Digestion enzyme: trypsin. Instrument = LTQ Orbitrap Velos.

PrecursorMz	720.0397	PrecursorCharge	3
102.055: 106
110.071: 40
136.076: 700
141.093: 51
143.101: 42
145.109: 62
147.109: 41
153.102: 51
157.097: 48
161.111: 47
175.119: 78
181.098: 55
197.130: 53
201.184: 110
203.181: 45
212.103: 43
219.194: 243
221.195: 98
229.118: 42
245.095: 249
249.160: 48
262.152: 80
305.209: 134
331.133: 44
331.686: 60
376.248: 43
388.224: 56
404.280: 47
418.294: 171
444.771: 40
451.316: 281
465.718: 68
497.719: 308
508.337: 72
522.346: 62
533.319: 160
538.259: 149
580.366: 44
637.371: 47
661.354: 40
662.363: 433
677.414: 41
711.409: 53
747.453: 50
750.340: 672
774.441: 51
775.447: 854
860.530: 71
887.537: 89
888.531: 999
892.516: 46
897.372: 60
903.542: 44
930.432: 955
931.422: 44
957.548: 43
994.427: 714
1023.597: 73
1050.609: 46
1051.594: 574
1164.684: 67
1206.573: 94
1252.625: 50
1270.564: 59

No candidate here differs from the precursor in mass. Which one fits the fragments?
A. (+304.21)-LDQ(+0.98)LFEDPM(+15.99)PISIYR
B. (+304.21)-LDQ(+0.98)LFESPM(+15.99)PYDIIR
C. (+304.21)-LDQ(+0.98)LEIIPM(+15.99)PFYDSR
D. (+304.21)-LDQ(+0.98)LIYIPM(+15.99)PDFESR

The answer is D, (+304.21)-LDQ(+0.98)LIYIPM(+15.99)PDFESR. Matches (b and y ions) = 5 for A, 5 for B, 6 for C and 15 for D.

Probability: 0.98
Assignments: 102.055 is imm E, 136.076 is imm Y, 175.119 is y1, 245.095 is internal PM(+15.99), 262.152 is y2, 305.209 is whole tag, 418.294 is b1, 465.718 is y8-64^2, 497.719 is y8^2, 533.319 is b2, 538.259 is y4, 662.363 is b3, 747.453 is a4, 750.340 is y6, 775.447 is b4, 888.531 is b5, 897.372 is y7, 930.432 is y8-64, 994.427 is y8, 1023.597 is a6, 1051.594 is b6, 1164.684 is b7, 1206.573 is y10-64, 1270.564 is y10